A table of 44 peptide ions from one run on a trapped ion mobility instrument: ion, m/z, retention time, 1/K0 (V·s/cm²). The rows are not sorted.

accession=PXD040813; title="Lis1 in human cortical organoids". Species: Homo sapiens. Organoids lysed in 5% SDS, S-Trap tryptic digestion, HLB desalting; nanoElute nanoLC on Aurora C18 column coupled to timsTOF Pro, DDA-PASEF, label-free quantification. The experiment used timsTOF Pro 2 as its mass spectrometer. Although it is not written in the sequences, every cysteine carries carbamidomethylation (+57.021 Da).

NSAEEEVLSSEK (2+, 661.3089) RT 23.9 min; 1/K0 = 0.916
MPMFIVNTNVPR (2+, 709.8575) RT 59.4 min; 1/K0 = 0.950
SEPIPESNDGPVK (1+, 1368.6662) RT 24.6 min; 1/K0 = 1.536
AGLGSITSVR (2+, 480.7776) RT 31.8 min; 1/K0 = 0.821
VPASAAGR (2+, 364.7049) RT 2.8 min; 1/K0 = 0.685
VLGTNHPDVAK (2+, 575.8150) RT 11.2 min; 1/K0 = 0.878
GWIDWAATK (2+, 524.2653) RT 54.5 min; 1/K0 = 0.802
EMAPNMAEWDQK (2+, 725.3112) RT 41.8 min; 1/K0 = 0.956
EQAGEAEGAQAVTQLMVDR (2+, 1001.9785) RT 55.2 min; 1/K0 = 1.125
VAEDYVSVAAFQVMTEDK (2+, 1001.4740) RT 69.8 min; 1/K0 = 1.137
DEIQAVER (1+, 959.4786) RT 18.1 min; 1/K0 = 1.291
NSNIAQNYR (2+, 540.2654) RT 10.0 min; 1/K0 = 0.837
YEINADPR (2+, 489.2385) RT 20.2 min; 1/K0 = 0.827
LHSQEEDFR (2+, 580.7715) RT 9.4 min; 1/K0 = 0.859
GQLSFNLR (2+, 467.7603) RT 39.6 min; 1/K0 = 0.797
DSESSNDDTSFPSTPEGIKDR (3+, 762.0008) RT 36.0 min; 1/K0 = 0.852
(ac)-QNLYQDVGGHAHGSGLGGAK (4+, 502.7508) RT 48.7 min; 1/K0 = 0.773
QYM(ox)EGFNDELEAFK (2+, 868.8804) RT 55.4 min; 1/K0 = 1.042
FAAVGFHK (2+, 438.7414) RT 18.9 min; 1/K0 = 0.792
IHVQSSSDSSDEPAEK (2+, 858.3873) RT 9.5 min; 1/K0 = 1.009
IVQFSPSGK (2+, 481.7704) RT 22.4 min; 1/K0 = 0.801
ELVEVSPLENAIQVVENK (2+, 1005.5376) RT 78.6 min; 1/K0 = 1.149
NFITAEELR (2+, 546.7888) RT 42.4 min; 1/K0 = 0.845
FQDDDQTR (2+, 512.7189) RT 4.7 min; 1/K0 = 0.800
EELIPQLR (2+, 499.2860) RT 46.7 min; 1/K0 = 0.796
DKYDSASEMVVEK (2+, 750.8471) RT 25.8 min; 1/K0 = 0.960
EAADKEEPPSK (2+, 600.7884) RT 3.7 min; 1/K0 = 0.870
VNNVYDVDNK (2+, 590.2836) RT 17.1 min; 1/K0 = 0.860
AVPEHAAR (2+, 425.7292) RT 0.1 min; 1/K0 = 0.757
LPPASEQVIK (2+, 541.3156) RT 27.2 min; 1/K0 = 0.823
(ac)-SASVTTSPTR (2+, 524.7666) RT 18.6 min; 1/K0 = 0.802
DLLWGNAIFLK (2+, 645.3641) RT 82.8 min; 1/K0 = 0.939
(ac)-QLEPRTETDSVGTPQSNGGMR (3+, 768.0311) RT 22.9 min; 1/K0 = 0.921
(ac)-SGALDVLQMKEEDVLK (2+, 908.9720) RT 70.0 min; 1/K0 = 1.157
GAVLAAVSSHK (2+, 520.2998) RT 13.7 min; 1/K0 = 0.871
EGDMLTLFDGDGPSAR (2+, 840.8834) RT 64.0 min; 1/K0 = 1.012
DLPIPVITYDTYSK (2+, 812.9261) RT 71.7 min; 1/K0 = 1.014
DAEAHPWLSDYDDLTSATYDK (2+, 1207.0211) RT 61.6 min; 1/K0 = 1.214
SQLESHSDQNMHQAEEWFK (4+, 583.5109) RT 40.6 min; 1/K0 = 0.850
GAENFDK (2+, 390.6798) RT 4.7 min; 1/K0 = 0.698
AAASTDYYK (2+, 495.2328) RT 10.0 min; 1/K0 = 0.807
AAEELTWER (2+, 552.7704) RT 31.4 min; 1/K0 = 0.833
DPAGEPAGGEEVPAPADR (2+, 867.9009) RT 30.3 min; 1/K0 = 0.994
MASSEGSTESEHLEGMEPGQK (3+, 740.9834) RT 25.8 min; 1/K0 = 0.871